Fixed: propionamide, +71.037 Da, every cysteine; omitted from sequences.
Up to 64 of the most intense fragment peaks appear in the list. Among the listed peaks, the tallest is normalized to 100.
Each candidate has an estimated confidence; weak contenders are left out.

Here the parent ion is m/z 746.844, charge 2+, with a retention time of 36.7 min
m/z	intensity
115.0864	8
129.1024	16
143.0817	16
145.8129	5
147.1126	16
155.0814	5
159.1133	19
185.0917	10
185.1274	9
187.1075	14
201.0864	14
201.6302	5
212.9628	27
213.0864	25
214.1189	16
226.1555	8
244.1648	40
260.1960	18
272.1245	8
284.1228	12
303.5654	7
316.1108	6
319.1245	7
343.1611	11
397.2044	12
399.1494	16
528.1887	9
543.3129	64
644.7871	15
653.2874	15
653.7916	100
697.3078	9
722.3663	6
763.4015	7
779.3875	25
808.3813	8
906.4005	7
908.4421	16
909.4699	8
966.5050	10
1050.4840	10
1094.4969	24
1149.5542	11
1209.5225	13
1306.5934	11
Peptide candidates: unassigned

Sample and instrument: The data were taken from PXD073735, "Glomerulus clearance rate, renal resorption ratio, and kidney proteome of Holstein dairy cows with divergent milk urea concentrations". Organism: Bos taurus. Enzymatic digestion was performed using trypsin. MS/MS acquired on Q Exactive HF.